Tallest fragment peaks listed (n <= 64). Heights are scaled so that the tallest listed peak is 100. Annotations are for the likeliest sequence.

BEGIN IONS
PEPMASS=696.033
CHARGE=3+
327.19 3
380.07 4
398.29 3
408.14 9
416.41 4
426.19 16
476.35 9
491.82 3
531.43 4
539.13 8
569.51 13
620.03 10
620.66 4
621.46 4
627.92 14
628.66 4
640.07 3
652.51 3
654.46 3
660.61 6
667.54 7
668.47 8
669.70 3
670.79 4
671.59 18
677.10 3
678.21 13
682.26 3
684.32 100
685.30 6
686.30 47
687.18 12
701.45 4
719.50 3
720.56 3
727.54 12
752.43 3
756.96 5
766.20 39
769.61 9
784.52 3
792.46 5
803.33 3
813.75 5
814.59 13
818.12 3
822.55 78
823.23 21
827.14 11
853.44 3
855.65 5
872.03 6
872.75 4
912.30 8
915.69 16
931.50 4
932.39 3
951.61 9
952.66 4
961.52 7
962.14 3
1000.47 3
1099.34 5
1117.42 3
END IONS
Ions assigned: 327.19: b3-NH3; 416.41: y4; 426.19: b4-NH3; 476.35: y9(2+); 531.43: y5; 569.51: y11(2+); 620.03: y12(2+); 627.92: b11-H2O(2+); 668.47: b6-NH3; 671.59: b12-H2O(2+); 701.45: y13(2+); 727.54: y7; 766.20: y14(2+); 769.61: b14-H2O(2+); 814.59: y8; 822.55: y15(2+); 827.14: b15-H2O(2+); 872.03: y16(2+); 912.30: b17-H2O(2+); 915.69: y17(2+); 931.50: b8-H2O; 932.39: b8-H2O 13C; 951.61: y9; 952.66: y9 13C
Likeliest peptide: QQSVLEYTSVHSPVN(deam)GIVK - 98%
PTMs: deamidation on N15
Elemental formula: C92H148N24O31
Matched intensity: 48%
Bond coverage: 12 of 18
Observed mass: 2085.077 Da
Residues whose order the peaks leave open: S9-V10, P13-V14, G16-K19

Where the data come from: Organisms in this study: Bathymodiolus thermophilus and Bathymodiolus azoricus. The sample: material: gill tissue. Digest: trypsin. MS2 resolution: low (0.5 m/z tolerance).